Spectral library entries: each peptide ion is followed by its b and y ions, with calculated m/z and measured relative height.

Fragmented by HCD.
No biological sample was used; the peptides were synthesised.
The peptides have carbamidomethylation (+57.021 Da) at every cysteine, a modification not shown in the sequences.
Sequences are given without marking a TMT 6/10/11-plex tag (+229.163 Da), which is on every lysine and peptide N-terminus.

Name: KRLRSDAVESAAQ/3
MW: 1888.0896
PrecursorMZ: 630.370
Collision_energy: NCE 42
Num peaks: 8
147.076 999 y1
218.114 250 y2
607.890 360 b6^2
643.409 70 b7^2
692.943 70 b8^2
757.464 300 b9^2
800.980 200 b10^2
836.499 220 b11^2

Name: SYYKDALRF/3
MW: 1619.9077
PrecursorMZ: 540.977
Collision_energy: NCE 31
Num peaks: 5
500.797 77 b4^2
506.309 384 y4
558.310 999 b5^2
593.829 384 b6^2
650.371 307 b7^2

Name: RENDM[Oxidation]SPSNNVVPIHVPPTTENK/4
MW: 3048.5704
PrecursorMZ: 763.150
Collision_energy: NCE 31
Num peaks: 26
372.696 32 b4^2
376.276 21 y1
459.758 75 y6^2
489.729 11 b6^2
490.319 54 y2
508.285 999 y7^2
619.361 21 y3
638.793 21 b9^2
645.990 204 b15^3
679.012 64 b16^3
695.815 140 b10^2
711.363 11 b17^3
720.409 43 y4
744.384 43 b4
745.349 215 b11^2
794.883 505 b12^2
821.457 54 y5
843.409 64 b13^2
899.951 398 b14^2
918.509 161 y6
968.481 301 b15^2
1015.562 623 y7
1018.015 150 b16^2
1114.631 32 y8
1461.826 11 y11
1588.759 75 b12